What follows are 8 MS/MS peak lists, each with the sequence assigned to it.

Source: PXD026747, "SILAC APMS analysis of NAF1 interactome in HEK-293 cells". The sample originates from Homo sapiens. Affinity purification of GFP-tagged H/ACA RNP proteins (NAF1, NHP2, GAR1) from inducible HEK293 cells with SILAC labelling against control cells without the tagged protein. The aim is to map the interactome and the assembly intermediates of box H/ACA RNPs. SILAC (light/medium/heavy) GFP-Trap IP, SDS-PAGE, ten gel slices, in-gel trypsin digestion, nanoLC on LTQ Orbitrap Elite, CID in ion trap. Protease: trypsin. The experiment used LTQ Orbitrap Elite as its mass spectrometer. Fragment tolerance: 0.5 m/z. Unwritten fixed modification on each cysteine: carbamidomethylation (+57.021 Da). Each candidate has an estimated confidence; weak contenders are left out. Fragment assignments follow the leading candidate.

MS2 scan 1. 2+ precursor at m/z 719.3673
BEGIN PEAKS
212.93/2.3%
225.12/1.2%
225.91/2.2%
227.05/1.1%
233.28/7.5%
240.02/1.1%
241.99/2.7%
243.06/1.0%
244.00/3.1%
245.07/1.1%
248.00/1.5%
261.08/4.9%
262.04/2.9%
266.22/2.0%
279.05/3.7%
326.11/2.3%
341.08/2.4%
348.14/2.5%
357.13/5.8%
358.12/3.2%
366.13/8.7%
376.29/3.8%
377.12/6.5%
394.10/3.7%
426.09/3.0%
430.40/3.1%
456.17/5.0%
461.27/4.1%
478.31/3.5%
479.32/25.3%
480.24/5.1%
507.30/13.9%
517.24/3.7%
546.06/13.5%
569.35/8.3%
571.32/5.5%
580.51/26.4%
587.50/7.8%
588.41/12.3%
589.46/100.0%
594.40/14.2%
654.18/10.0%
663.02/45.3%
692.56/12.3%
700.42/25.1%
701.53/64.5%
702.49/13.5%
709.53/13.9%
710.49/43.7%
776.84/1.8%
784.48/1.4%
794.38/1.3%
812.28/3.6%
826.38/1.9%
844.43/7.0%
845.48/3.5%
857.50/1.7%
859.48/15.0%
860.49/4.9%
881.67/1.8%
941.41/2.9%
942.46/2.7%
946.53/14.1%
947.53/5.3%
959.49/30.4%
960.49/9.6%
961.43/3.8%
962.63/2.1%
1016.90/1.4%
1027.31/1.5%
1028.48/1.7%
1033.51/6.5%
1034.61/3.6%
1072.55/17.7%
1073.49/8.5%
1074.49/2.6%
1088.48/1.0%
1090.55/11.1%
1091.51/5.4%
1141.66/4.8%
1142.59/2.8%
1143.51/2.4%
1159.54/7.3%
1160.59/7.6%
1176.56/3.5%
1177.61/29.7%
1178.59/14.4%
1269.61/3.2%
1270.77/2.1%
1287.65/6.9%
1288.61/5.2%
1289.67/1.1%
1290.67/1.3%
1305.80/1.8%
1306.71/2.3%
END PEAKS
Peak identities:
589.46 y11^2
663.02 y12^2
710.49 precursor-18^2
959.49 b9
1177.61 y11
580.51 b11^2 or y11-18^2
479.32 y4
1072.55 b10
859.48 y7
1178.59 y11 iso1
594.40 y5
946.53 y8
546.06 y10^2
1090.55 y10
960.49 b9 iso1
366.13 y3
1073.49 b10 iso1
1160.59 y11-17
233.28 a2
1159.54 b11
844.43 b8
1287.65 b12
1033.51 y9
1091.51 y10 iso1
947.53 y8 iso1
1288.61 b12 iso1
480.24 y4 iso1
860.49 y7 iso1
1141.66 b11-18
461.27 y4-18
1034.61 y9 iso1
845.48 b8 iso1
1269.61 b12-18
430.40 y7^2
941.41 b9-18
348.14 b3
1306.71 y12-18
1270.77 b12-18 iso1
826.38 b8-18
Best candidate: IFSGSSHQDLSQK(+4.03)
How sure: firm, 99%
Chemical formula: C61H92[2H]4N18O22; Residues the ladder does not order: H7-Q8

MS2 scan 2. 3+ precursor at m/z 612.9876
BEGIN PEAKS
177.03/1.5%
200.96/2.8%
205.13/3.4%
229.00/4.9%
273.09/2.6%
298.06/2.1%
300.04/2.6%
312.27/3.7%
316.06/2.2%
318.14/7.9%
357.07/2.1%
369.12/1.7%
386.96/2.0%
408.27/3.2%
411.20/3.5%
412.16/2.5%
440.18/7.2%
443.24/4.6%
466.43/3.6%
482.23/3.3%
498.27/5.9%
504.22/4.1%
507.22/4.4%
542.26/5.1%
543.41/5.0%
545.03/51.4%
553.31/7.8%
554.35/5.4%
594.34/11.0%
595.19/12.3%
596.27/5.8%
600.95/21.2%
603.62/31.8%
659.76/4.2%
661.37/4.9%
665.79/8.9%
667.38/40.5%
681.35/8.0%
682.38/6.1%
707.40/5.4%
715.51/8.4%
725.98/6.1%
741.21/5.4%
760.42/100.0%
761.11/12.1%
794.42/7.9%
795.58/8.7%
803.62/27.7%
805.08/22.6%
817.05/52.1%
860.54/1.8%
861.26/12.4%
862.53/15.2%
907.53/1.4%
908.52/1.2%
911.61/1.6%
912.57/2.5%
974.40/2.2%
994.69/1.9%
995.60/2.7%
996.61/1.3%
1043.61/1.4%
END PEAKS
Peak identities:
760.42 y12^2
817.05 y13^2
667.38 y11^2
594.34 y14^3
665.79 b11^2
715.51 b12^2
318.14 b3
443.24 y7^2
504.22 b4
205.13 b2
408.27 y3
Best candidate: GFLWDEGFHQLVVQR(+6.02)
How sure: firm, 99%
Chemical formula: C80[13C]6H123N23O22; Organism: Homo sapiens; Residues the ladder does not order: D5-F8, H9-L11, V13-R15

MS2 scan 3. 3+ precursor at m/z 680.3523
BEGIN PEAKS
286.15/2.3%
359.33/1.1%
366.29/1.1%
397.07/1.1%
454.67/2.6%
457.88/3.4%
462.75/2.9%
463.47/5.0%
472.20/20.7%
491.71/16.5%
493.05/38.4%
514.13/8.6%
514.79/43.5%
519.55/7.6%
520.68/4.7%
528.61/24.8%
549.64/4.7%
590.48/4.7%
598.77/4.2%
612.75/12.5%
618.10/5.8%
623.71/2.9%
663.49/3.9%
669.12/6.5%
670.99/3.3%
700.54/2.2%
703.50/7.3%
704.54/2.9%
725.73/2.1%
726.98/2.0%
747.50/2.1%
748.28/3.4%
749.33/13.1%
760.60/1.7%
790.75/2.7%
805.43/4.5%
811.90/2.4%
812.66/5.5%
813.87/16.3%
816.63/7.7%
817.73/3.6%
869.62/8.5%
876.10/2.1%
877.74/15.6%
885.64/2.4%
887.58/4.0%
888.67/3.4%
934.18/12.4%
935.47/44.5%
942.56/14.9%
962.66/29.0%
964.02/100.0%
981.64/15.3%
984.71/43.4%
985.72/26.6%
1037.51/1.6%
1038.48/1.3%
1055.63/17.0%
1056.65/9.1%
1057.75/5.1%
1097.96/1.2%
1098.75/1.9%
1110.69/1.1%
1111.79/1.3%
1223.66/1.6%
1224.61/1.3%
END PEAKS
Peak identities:
935.47 y15^2
984.71 y8
493.05 y8^2
985.72 y8 iso1
528.61 b9^2
1055.63 b9
813.87 y13^2
877.74 y14^2
942.56 b8
749.33 y12^2
612.75 b11^2
1056.65 b9 iso1
869.62 y7-18
816.63 y6
703.50 y5
669.12 b12^2
590.48 y4
549.64 y9^2
805.43 b7
887.58 y7
817.73 y6 iso1
704.54 y5 iso1
286.15 b3
725.73 b13^2
1223.66 b11
1224.61 b11 iso1
Best candidate: IGDQEFDHLPALLEFYK(+4.03)
How sure: firm, 99%
Chemical formula: C96H135[2H]4N21O28; Organism: Homo sapiens; Residues the ladder does not order: I1-G2, F6-D7, E14-K17

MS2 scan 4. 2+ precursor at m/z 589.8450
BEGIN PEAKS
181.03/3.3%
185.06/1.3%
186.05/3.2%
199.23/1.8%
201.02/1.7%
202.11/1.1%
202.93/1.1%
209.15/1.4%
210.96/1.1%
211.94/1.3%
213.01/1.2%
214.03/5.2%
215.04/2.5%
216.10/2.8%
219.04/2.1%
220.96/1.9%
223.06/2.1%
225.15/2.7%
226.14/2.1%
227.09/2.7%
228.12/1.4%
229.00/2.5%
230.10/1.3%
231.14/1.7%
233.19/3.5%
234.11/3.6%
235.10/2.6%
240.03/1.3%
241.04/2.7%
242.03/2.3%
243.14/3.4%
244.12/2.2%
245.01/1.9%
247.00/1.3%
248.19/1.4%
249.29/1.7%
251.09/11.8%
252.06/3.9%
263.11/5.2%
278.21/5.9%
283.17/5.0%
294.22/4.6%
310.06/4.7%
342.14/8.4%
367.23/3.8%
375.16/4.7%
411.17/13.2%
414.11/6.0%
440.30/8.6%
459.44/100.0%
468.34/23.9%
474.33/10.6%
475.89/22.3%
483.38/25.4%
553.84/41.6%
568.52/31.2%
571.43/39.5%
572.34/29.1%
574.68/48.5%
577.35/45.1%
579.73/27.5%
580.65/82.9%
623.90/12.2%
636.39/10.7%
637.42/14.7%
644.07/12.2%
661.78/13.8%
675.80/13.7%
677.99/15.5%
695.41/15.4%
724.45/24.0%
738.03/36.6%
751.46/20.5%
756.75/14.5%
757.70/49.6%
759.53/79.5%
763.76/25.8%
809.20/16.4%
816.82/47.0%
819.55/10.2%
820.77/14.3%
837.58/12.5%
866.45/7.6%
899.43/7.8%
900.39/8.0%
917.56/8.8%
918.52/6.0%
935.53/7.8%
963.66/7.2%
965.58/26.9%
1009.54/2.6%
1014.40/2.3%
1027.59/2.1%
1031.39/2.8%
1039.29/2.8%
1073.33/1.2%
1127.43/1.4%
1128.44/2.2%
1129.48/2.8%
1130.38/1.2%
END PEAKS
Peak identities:
580.65 precursor-18^2
965.58 y8
483.38 y8^2
724.45 y6
751.46 b7-17
637.42 y5
411.17 y3
837.58 y7
819.55 y7-18
342.14 b3
214.03 b2
310.06 y2
181.03 y1
186.05 a2
Best candidate: NVQLSLLTER(+6.02)
How sure: good, 95%
Chemical formula: C44[13C]6H89N15O17; Organism: Homo sapiens; Residues the ladder does not order: N1-V2

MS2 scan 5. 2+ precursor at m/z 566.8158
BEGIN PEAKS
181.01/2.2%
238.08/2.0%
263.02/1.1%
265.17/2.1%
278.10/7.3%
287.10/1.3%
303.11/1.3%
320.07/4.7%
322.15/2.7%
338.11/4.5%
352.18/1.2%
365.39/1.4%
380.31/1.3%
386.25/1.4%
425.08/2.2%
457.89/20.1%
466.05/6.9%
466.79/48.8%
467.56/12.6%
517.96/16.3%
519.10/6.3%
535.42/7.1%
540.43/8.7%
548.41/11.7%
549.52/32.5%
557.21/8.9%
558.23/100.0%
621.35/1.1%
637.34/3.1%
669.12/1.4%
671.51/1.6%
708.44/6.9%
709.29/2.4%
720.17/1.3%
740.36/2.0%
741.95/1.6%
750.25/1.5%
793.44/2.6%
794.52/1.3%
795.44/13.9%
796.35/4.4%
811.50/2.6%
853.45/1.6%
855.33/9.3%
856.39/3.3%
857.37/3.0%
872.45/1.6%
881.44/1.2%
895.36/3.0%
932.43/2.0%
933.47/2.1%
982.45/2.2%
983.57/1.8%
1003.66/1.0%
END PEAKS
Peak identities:
558.23 precursor-18^2
466.79 y9^2
457.89 y9-18^2
795.44 y8
708.44 y7
320.07 b3-18
338.11 b3
796.35 y8 iso1
637.34 y6
322.15 y3
811.50 b8
793.44 b8-18
709.29 y7 iso1
982.45 b10
425.08 b4
265.17 y2
983.57 b10 iso1
794.52 b8-18 iso1
Best candidate: SLHSATTIGNK(+4.03)
How sure: firm, 99%
Chemical formula: C47H77[2H]4N15O17; Organism: Homo sapiens; Residues the ladder does not order: S1-L2, T6-I8

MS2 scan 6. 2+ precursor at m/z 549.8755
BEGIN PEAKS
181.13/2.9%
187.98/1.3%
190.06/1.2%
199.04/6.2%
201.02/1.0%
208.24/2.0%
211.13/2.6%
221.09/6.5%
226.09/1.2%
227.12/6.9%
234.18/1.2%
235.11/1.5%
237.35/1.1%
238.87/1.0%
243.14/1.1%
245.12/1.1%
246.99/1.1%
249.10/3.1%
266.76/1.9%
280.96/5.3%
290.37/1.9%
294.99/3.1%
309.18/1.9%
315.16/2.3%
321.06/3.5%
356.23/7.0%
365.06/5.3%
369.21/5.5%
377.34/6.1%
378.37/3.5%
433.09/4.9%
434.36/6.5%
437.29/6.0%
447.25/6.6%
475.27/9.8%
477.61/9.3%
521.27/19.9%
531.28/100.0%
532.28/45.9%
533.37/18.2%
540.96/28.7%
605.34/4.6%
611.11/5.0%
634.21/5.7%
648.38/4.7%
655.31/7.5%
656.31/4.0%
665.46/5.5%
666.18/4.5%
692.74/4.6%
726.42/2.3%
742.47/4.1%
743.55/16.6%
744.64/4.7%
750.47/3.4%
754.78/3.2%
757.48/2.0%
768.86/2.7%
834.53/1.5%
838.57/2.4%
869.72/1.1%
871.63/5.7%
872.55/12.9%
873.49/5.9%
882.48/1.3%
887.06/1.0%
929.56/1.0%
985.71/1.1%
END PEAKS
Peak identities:
540.96 precursor-18^2
743.55 y7
872.55 y8
356.23 b3
227.12 b2
434.36 y4
873.49 y8 iso1
665.46 b6
744.64 y7 iso1
726.42 y7-17
Best candidate: LLEPVLLLGK(+4.03)
How sure: firm, 98%
Chemical formula: C53H91[2H]4N11O13; Organism: Homo sapiens; Residues the ladder does not order: P4-L6, L7-K10

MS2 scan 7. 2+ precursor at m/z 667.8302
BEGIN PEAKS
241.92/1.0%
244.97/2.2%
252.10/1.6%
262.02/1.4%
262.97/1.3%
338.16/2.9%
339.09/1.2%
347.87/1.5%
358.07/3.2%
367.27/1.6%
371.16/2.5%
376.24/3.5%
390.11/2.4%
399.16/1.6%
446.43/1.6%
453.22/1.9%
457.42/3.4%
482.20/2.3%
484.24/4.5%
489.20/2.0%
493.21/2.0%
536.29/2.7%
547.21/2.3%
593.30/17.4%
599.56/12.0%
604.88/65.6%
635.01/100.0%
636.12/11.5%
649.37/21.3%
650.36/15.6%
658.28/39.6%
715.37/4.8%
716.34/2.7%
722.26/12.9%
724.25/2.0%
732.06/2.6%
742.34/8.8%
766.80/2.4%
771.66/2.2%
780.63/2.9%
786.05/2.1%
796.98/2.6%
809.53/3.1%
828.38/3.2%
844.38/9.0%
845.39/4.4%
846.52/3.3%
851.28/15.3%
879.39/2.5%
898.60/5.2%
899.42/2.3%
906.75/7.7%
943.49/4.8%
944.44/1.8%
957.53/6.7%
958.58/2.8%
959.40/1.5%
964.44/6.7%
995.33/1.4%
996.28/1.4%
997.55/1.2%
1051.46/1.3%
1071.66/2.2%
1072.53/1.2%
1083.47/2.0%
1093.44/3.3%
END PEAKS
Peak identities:
593.30 y5
851.28 y7
722.26 y6
742.34 b7
964.44 y8
484.24 b5
1093.44 y9
371.16 b4
547.21 y9^2
724.25 b7-18
1083.47 b10
252.10 y2
Best candidate: AAVELEEPEDAR(+6.02)
How sure: good, 90%
Chemical formula: C49[13C]6H89N15O23; Organism: Homo sapiens; Residues the ladder does not order: A1-V3, P8-D10, A11-R12

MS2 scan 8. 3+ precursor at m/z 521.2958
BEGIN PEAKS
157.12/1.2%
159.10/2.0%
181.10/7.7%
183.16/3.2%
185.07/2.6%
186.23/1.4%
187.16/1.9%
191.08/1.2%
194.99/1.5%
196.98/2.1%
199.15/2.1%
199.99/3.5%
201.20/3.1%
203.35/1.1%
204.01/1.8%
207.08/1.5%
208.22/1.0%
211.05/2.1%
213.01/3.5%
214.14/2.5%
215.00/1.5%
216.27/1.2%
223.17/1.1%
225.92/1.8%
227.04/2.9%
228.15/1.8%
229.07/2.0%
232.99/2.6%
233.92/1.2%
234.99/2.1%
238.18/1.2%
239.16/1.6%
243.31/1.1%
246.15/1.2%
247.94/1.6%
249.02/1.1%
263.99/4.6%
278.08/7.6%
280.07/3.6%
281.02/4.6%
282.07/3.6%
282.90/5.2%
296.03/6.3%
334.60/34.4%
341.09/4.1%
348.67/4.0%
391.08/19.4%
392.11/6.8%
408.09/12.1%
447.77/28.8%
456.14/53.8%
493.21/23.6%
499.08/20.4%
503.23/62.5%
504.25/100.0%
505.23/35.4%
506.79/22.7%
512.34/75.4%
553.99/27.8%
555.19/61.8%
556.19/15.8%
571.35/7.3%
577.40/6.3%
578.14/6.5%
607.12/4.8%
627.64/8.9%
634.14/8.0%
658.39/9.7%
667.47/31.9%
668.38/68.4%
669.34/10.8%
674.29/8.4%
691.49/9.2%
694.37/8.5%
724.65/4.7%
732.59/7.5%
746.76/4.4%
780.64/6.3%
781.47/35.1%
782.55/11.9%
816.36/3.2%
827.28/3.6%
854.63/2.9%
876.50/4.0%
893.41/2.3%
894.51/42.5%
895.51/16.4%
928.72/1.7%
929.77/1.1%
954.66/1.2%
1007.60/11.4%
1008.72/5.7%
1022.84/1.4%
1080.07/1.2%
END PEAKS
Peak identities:
504.25 b9^2
668.38 y5 or b6
555.19 y4
456.14 y3
894.51 y7 or b8
781.47 y6 or b7
334.60 b6^2
447.77 y7^2 or b8^2
553.99 b10^2
391.08 y6^2 or b7^2
556.19 y4 iso1
1007.60 b9
691.49 b12^2
674.29 y11^2
634.14 b11^2
181.10 y1
571.35 b5
1008.72 b9 iso1
Best candidate: LTDQLPLIIVCDR(+6.02)
How sure: firm, 99%
Chemical formula: C62[13C]6H118N18O21S; Residues the ladder does not order: L1-T2, D3-L5